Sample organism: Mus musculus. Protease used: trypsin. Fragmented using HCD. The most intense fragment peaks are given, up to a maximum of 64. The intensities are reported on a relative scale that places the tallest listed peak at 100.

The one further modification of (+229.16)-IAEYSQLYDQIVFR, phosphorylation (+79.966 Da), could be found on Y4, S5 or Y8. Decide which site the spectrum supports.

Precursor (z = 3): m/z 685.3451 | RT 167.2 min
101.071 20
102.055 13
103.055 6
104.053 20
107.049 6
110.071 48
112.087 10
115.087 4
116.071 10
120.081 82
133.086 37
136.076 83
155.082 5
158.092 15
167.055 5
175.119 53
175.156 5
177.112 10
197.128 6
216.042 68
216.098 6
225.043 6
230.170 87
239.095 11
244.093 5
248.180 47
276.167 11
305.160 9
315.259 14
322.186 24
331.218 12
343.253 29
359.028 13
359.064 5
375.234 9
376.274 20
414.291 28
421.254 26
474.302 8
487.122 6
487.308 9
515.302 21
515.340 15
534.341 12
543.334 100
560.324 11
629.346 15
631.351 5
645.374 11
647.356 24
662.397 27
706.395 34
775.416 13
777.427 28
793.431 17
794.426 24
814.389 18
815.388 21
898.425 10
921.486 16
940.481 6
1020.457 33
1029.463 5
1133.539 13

b5 at 793.431, b6 at 921.486 and y7 at 1020.457 can be explained by Y8 but not by S5. Modification at Y8 explains b4 at 706.395, b5 at 793.431 and y7 at 1020.457; modification at Y4 does not. The answer is Y8, corresponding to (+229.16)-IAEYSQLY(+79.97)DQIVFR.

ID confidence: secure, 99%
Assigned peaks: 101.071 -> immonium Q; 102.055 -> immonium E; 112.087 -> immonium R-NH3; 120.081 -> immonium F; 136.076 -> immonium Y; 158.092 -> y1-NH3; 175.119 -> y1; 216.042 -> immonium Y(ph); 216.098 -> int SQ; 230.170 -> cleaved tag; 244.093 -> int DQ; 305.160 -> y2-NH3; 315.259 -> a1; 322.186 -> y2; 343.253 -> b1; 359.064 -> int Y(+79.97)D; 414.291 -> b2; 421.254 -> y3; 487.122 -> int Y(+79.97)DQ; 515.340 -> a3; 534.341 -> y4; 543.334 -> b3; 645.374 -> y5-NH3; 662.397 -> y5; 706.395 -> b4; 775.416 -> b5-H2O; 777.427 -> y6; 793.431 -> b5; 921.486 -> b6; 1020.457 -> y7; 1133.539 -> y8